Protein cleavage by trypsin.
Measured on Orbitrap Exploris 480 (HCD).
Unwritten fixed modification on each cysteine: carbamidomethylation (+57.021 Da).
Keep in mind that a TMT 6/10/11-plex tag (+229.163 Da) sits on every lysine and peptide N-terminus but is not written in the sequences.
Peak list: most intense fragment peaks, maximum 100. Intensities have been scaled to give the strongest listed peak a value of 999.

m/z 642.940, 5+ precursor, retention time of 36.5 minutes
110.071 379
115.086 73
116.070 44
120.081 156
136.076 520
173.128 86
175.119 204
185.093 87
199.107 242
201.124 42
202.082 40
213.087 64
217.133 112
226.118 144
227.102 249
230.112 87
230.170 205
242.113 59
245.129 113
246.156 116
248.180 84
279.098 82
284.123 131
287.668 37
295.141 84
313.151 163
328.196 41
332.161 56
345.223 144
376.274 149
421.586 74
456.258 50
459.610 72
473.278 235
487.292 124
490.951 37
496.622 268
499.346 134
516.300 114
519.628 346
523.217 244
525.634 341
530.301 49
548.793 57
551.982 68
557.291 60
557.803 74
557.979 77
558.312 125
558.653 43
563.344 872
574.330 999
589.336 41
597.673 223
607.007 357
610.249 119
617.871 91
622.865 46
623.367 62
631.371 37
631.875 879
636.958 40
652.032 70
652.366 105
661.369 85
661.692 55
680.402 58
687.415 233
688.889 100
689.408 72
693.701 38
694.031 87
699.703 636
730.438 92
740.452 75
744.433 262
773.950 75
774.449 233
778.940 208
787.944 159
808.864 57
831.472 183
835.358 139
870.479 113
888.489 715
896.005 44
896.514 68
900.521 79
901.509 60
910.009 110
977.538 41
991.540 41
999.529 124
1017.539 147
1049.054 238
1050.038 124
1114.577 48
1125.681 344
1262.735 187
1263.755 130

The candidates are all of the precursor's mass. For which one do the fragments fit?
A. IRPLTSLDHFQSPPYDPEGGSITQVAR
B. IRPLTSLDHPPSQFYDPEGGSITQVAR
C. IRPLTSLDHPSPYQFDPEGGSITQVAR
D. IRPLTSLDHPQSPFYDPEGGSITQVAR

Choice D, IRPLTSLDHPQSPFYDPEGGSITQVAR. A count of matched b and y ions gives 25 for A, 27 for B, 24 for C and 30 for D.

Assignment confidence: 0.99
What each peak is: imm H at 110.071, imm F at 120.081, imm Y at 136.076, internal SL-CO at 173.128, y1 at 175.119, internal SP at 185.093, internal PE-CO at 199.107, internal SL at 201.124, internal GGS at 202.082, internal DP at 213.087, internal PF-CO at 217.133, internal PQ at 226.118, internal PE at 227.102, internal TQ at 230.112, intact tag at 230.170, internal PF at 245.129, y2 at 246.156, internal YD at 279.098, internal PEG at 284.123, y5(2+) at 287.668, internal PQS-H2O at 295.141, internal PQS at 313.151, y3-NH3 at 328.196, internal SPF at 332.161, y3 at 345.223, b9(3+) at 421.586, y4-NH3 at 456.258, y4 at 473.278, b11(3+) at 496.622, internal PFYD at 523.217, b12(3+) at 525.634, y11-H2O(2+) at 548.793, y11(2+) at 557.803, b13(3+) at 557.979, b13(3+) isotope at 558.312, b8(2+) at 563.344, y5 at 574.330, b14(3+) at 607.007, b9-H2O(2+) at 622.865, b9-NH3(2+) at 623.367, b9(2+) at 631.875, b15(3+) at 661.369, b10(2+) at 680.402, y6 at 687.415, b16(3+) at 699.703, b11(2+) at 744.433, y7 at 774.449, b12-H2O(2+) at 778.940, b12(2+) at 787.944, y8 at 831.472, y9-H2O at 870.479, y9 at 888.489, b14(2+) at 910.009, b15(2+) at 991.540, y10-H2O at 999.529, y10 at 1017.539, b16(2+) at 1049.054, y11 at 1114.577, b8 at 1125.681, b9 at 1262.735